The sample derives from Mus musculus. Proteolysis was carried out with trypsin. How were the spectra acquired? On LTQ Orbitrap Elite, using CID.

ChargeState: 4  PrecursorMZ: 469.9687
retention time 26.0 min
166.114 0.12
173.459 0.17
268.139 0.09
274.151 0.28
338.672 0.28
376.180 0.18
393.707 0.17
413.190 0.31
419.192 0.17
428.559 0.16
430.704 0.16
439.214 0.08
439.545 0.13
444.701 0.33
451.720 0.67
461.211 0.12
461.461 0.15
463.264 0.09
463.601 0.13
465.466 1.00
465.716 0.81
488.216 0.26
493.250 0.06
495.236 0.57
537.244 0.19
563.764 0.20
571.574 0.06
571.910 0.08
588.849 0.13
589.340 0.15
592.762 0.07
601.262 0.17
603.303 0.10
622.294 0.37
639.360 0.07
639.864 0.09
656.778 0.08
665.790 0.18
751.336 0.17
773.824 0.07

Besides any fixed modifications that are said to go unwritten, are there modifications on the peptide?
Yes. Modification(s): cyclisation to pyroglutamate on the N-terminus.

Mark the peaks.
166.114 y_2 2+ +RR | 274.151 y_4 2+ +SE | 338.672 y_5 2+ +E | 451.720 y_7 2+ +PE | 495.236 y_8 2+ +S | 563.764 y_9 2+ +H | 419.192 y_10 3+ +E | 537.244 y_13 3+ +PQE | 268.139 b_2 +(pyro)-QR | 493.250 b_4 +PQ | 622.294 b_5 +E | 751.336 b_6 +E | 444.701 b_7 2+ +H | 488.216 b_8 2+ +S | 601.262 b_10 2+ +PE | 665.790 b_11 2+ +E | 773.824 b_13 2+ +SE | 656.778 b_11-H2O 2+ | 465.466 precursor-H2O 4+ | 465.716 precursor-NH3 4+

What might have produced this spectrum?
(pyro)-QRPQEEHSPEESERR, probability 99%

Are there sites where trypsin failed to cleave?
Uncut after R14; total 1.

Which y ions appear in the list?
y2, y4, y5, y7, y8, y9, y10 and y13.